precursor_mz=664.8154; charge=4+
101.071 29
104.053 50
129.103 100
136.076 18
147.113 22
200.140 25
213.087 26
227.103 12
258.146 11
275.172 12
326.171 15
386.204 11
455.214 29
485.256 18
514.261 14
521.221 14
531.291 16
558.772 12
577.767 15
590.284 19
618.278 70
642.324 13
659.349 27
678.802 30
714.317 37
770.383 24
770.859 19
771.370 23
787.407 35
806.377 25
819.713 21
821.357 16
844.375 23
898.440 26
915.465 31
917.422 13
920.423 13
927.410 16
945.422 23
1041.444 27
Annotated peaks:
104.05: immonium M
136.08: immonium Y
200.14: b2
521.22: y8^2+
558.77: b11^2+
577.77: y9^2+
642.32: b13-NH3^2+
678.80: y11^2+
714.32: y12^2+
770.86: y13^2+
806.38: y14^2+
819.71: y22^3+
821.36: y6
920.42: y16^2+
1041.44: y8
Ranking:
1. AKTSDAKDPMAIASDLGYDENC[Carbamidomethyl]KR (confidence 0.90)
PTMs: carbamidomethylation on C22 | Calculated mass: 2655.2269 Da | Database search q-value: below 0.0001 | Precursor neutral mass: 2655.232 Da

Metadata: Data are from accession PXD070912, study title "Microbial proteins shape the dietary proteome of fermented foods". Recorded for this sample: material: tempeh; extract: SDS lysate, S-Trap tryptic peptides. For digestion, trypsin was used. Fragmentation: HCD; instrument: Orbitrap Exploris 480.